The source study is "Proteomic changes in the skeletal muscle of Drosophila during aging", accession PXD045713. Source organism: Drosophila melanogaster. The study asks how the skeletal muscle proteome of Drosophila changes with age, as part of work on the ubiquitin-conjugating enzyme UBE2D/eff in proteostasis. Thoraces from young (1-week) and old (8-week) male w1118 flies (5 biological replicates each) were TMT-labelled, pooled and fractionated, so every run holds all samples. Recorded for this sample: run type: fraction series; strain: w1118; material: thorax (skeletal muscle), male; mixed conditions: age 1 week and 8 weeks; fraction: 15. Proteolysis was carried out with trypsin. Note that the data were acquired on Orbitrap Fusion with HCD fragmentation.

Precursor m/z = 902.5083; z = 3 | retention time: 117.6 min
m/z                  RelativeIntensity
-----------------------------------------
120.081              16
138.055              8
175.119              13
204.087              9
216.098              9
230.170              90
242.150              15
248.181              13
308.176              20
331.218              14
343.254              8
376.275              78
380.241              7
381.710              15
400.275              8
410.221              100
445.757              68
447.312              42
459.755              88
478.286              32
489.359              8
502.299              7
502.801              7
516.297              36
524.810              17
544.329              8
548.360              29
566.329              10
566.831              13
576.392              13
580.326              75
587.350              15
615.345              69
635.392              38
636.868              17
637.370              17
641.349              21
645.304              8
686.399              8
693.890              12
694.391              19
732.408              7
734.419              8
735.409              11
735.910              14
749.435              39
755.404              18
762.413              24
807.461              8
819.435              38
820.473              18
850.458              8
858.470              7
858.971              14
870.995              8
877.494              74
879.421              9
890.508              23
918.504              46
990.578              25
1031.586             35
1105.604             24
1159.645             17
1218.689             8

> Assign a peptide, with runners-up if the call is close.
(tmt)-TFHFGVLQLNTLDLGANSTAK(tmt)
Probability: 99%

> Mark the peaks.
120.081 Imm-F, 216.098 internal-NT, 230.170 intact tag, 242.150 internal-LQ, 308.176 b3++, 331.218 b1+, 376.275 y1+, 381.710 b4++, 410.221 b5++, 447.312 y2+, 459.755 b6++, 478.286 b2+, 516.297 b7++, 548.360 y3+, 580.326 b8++, 587.350 a3+, 615.345 b3+, 635.392 y4+, 636.868 b9++, 637.370 b9++ M+1, 693.890 b10++, 694.391 b10++ M+1, 732.408 y5-NH3+, 734.419 a4+, 735.409 b11-H2O++, 735.910 b11-H2O++ M+1, 749.435 y5+, 762.413 b4+, 819.435 b5+, 820.473 y6+, 858.470 b13++, 858.971 b13++ M+1, 877.494 y7+, 890.508 a6+, 918.504 b6+, 990.578 y8+, 1031.586 b7+, 1105.604 y9+, 1159.645 b8+, 1218.689 y10+

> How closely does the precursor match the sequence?
Computed m/z 902.5057, giving +2.8 ppm error.

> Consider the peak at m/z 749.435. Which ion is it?
m/z 749.435 is assigned as y5+, that is, the last 5 residues (NSTAK), charge 1+.